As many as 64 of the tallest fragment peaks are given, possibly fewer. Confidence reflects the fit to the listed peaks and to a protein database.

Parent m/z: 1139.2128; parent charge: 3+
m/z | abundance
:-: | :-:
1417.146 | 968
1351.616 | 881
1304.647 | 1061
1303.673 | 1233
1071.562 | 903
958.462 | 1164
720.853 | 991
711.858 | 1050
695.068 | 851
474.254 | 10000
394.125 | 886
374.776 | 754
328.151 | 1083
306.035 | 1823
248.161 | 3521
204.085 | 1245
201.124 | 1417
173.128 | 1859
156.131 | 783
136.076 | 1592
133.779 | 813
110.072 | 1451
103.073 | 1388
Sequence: SLYDDVDTGEKNLPEDAIHTMIENLQPETK (0.60)
Observed mass: 3414.617 Da
Matched peaks:
mz,ion
474.254,y4
248.161,y2
173.128,a2
136.076,immonium Y
110.072,immonium H
201.124,b2
1303.673,y11
328.151,internal PET
1304.647,y23^2
711.858,y12-H2O^2
720.853,y12^2
1071.562,y9
394.125,internal YDD

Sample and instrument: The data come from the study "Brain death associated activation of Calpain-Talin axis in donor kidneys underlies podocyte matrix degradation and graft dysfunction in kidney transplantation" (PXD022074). This one is from Homo sapiens. Experimental condition: run type: fraction series; material: kidney cortex biopsy, pooled; fraction: gel slice 01. Protease: trypsin. Which instrument? Q Exactive HF.